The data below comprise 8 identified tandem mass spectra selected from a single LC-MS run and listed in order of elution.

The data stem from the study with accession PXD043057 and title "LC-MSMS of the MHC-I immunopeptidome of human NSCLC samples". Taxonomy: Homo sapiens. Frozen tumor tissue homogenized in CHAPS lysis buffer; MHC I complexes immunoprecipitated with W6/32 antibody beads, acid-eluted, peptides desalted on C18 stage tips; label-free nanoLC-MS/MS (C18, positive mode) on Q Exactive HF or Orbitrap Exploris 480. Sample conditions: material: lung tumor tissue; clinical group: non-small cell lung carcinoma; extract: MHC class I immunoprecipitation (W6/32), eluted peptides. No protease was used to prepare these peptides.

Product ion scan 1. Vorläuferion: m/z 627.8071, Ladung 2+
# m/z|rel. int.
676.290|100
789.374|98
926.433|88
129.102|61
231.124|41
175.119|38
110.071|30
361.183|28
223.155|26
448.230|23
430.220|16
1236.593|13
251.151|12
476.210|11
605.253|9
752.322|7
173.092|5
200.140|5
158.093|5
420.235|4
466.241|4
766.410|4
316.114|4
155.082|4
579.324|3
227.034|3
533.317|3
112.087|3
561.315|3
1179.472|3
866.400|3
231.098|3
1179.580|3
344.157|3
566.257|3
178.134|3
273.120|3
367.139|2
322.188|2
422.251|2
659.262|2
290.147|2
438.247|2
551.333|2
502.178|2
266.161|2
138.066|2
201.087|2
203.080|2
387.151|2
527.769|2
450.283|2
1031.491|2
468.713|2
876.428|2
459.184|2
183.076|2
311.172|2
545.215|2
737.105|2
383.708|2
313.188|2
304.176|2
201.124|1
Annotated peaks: [(175.119, "y1"), (290.147, "y2"), (361.183, "y3"), (476.210, "y4"), (605.253, "y5"), (676.290, "y6"), (789.374, "y7"), (926.433, "y8"), (527.769, "y9 2+"), (201.087, "b2"), (466.241, "b4"), (579.324, "b5"), (158.093, "y1-NH3"), (273.120, "y2-NH3"), (344.157, "y3-NH3"), (459.184, "y4-NH3"), (659.262, "y6-NH3"), (183.076, "b2-H2O"), (311.172, "b3-H2O"), (448.230, "b4-H2O"), (561.315, "b5-H2O"), (876.428, "b8-H2O"), (173.092, "a2"), (438.247, "a4"), (551.333, "a5"), (200.140, "AK internal"), (223.155, "HI-CO internal"), (251.151, "HI internal"), (266.161, "KH internal"), (316.114, "AED internal"), (322.188, "HIA internal"), (387.151, "AEDA internal"), (450.283, "AKHI internal"), (110.071, "imm(H)"), (112.087, "imm(R-NH3)")]
Proposed sequence: EAKHIAEDADR
Confidence: firm
Runners-up: -
Monoisotopic mass: 1253.6000 Da

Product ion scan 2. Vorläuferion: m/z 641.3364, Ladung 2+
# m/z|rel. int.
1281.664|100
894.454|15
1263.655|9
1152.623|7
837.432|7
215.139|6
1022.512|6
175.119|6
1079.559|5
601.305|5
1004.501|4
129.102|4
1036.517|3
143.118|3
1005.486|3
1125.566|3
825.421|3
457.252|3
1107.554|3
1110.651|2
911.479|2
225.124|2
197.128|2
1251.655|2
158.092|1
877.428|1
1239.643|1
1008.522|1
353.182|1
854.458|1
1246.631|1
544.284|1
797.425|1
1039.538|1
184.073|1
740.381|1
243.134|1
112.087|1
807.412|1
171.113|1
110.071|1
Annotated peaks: [(175.119, "y1"), (457.252, "y4"), (544.284, "y5"), (601.305, "y6"), (854.458, "y8"), (911.479, "y9"), (1039.538, "y10"), (1152.623, "y11"), (243.134, "b2"), (825.421, "b8"), (1036.517, "b10"), (1107.554, "b11"), (158.092, "y1-NH3"), (740.381, "y7-NH3"), (837.432, "y8-NH3"), (894.454, "y9-NH3"), (1022.512, "y10-NH3"), (225.124, "b2-H2O"), (353.182, "b3-H2O"), (807.412, "b8-H2O"), (215.139, "a2"), (797.425, "a8"), (1008.522, "a10"), (1079.559, "a11"), (1281.664, "parent"), (112.087, "imm(R-NH3)")]
Proposed sequence: ELQGPRGSPNAR
Confidence: firm
Runners-up: -
Monoisotopic mass: 1280.6585 Da

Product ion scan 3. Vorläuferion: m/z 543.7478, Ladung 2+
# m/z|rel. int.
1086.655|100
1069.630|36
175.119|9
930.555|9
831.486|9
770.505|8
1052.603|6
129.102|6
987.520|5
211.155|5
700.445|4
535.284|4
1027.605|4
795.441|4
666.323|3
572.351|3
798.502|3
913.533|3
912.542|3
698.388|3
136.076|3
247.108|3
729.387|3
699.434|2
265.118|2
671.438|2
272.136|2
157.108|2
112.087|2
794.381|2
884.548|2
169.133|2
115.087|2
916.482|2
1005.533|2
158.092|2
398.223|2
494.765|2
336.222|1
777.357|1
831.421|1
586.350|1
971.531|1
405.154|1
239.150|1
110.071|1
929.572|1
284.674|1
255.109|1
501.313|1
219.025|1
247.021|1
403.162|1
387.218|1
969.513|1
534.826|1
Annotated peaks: [(175.119, "y1"), (535.284, "y5"), (666.323, "y6"), (794.381, "y7"), (157.108, "y1-H2O"), (158.092, "y1-NH3"), (777.357, "y7-NH3"), (403.162, "b3-H2O"), (265.118, "a2"), (112.087, "imm(R-NH3)"), (136.076, "imm(Y)")]
Proposed sequence: EYQMSTTAR
Confidence: good
Runners-up: -
Monoisotopic mass: 1085.4812 Da
Probable co-eluting peptide: RVMKALVNR, charge 2, m/z 543.83; its peaks: b3 387.218, y4 501.313, y5 572.351, b5 586.350, b6 699.434, y6 700.445, b7 798.502, y7 831.486, b8 912.542, y8 930.555

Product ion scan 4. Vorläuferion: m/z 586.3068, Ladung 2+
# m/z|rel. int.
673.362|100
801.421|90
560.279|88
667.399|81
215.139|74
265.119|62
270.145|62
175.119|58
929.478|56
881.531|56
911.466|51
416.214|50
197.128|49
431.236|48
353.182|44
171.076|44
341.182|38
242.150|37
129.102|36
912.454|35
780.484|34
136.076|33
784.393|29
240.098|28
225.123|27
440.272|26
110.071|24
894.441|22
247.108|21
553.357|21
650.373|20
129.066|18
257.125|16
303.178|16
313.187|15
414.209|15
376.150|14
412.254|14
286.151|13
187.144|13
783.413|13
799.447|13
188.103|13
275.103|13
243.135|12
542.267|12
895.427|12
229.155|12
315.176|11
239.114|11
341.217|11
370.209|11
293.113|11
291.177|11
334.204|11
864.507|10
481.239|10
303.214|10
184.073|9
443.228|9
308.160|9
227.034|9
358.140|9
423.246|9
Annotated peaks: [(175.119, "y1"), (303.178, "y2"), (431.236, "y3"), (560.279, "y4"), (673.362, "y5"), (801.421, "y6"), (929.478, "y7"), (243.135, "b2"), (286.151, "y2-NH3"), (414.209, "y3-NH3"), (542.267, "y4-H2O"), (783.413, "y6-H2O"), (784.393, "y6-NH3"), (911.466, "y7-H2O"), (912.454, "y7-NH3"), (225.123, "b2-H2O"), (353.182, "b3-H2O"), (481.239, "b4-H2O"), (215.139, "a2"), (242.150, "LQ internal"), (257.125, "QQ internal"), (370.209, "LQQ internal")]
Proposed sequence: ELQQLEQQR
Confidence: firm
Runners-up: -
Monoisotopic mass: 1170.5993 Da

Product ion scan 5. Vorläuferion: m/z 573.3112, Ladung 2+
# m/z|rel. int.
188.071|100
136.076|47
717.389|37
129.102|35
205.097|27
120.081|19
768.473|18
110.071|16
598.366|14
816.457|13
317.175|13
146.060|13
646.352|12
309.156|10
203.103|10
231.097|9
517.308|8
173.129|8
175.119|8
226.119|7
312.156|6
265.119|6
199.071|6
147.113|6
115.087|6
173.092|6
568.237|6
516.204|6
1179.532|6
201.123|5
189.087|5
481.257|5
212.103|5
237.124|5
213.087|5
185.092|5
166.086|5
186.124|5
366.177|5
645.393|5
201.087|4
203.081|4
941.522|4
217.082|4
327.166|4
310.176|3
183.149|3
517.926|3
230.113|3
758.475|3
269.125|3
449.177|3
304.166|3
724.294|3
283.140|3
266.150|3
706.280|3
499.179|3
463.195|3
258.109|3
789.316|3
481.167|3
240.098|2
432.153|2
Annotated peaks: [(175.119, "y1"), (517.308, "y5"), (646.352, "y6"), (717.389, "y7"), (816.457, "y8"), (217.082, "b2"), (199.071, "b2-H2O"), (312.156, "b3-H2O"), (189.087, "a2")]
Proposed sequence: ESLVAEGLATR
Confidence: firm
Runners-up: -
Monoisotopic mass: 1144.6088 Da

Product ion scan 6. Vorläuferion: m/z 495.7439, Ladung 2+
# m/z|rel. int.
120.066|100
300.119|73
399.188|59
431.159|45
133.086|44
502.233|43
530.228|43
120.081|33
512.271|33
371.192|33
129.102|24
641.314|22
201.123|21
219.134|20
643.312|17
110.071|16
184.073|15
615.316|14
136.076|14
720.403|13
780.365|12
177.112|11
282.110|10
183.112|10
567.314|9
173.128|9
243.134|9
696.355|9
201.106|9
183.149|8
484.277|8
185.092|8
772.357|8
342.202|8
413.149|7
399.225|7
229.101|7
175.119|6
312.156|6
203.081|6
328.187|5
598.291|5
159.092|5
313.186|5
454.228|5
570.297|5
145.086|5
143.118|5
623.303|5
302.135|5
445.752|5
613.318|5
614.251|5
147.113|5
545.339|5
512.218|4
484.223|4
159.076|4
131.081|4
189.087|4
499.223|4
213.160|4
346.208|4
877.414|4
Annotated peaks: [(120.066, "y1"), (219.134, "y2"), (229.101, "b2"), (431.159, "b4"), (530.228, "b5"), (643.312, "b6"), (772.357, "b7"), (201.123, "y2-H2O"), (413.149, "b4-H2O"), (512.218, "b5-H2O"), (201.106, "a2"), (502.233, "a5"), (615.316, "a6"), (282.110, "PSD-H2O internal"), (300.119, "PSD internal"), (302.135, "SDV internal"), (328.187, "DVL internal"), (342.202, "VLE internal"), (399.188, "PSDV internal"), (512.271, "PSDVL internal"), (641.314, "PSDVLE internal")]
Proposed sequence: MPSDVLEVT
Confidence: good
Runners-up: -
Monoisotopic mass: 989.4739 Da

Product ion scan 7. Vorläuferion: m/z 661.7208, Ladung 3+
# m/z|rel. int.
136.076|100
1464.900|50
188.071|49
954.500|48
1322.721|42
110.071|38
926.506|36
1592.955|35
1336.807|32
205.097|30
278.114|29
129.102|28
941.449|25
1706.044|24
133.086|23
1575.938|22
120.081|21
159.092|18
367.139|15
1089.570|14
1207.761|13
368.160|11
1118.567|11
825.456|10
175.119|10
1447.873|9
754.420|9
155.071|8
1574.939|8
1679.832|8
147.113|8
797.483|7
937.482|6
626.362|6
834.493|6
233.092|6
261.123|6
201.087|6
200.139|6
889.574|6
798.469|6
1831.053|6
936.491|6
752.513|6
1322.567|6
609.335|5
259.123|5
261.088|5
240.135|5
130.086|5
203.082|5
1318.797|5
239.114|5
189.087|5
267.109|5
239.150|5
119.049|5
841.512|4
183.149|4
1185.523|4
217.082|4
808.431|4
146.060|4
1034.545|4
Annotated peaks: [(175.119, "y1"), (1207.761, "y10"), (1336.807, "y11"), (1464.900, "y12"), (1592.955, "y13"), (1706.044, "y14"), (278.114, "b2"), (752.513, "y6-NH3"), (889.574, "y7-NH3"), (1318.797, "y11-H2O"), (1447.873, "y12-NH3"), (1574.939, "y13-H2O"), (1575.938, "y13-NH3"), (261.088, "b2-NH3"), (189.087, "ST internal"), (217.082, "ES internal"), (110.071, "imm(H)"), (136.076, "imm(Y)")]
Proposed sequence: YNIQKESTLHLVLRLR
Confidence: good
Runners-up: -
Monoisotopic mass: 1982.1425 Da
Probable co-eluting peptide: QERLVQAEYW, charge 2, m/z 661.33; its peaks: y1 205.097, y2 368.160, b5 626.362, b6 754.420, b7 825.456, b8 954.500

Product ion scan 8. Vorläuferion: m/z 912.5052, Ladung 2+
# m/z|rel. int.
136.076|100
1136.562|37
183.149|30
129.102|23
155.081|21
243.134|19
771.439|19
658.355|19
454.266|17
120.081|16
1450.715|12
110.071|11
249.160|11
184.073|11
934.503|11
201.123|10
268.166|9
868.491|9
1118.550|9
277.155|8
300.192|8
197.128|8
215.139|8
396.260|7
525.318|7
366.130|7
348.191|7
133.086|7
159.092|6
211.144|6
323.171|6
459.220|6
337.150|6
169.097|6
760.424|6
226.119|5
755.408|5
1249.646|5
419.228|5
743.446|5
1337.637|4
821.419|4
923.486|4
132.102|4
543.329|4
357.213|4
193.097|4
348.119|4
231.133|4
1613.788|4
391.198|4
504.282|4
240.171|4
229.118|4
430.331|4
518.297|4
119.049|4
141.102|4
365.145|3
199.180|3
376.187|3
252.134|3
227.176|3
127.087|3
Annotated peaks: [(132.102, "y1"), (277.155, "b2"), (348.191, "b3"), (419.228, "b4"), (518.297, "b5"), (760.424, "b7"), (923.486, "b8"), (243.134, "y2-H2O"), (249.160, "a2"), (136.076, "imm(Y)")]
Proposed sequence: YLAAVLEYLTAEILEL
Confidence: good
Runners-up: -
Monoisotopic mass: 1822.9968 Da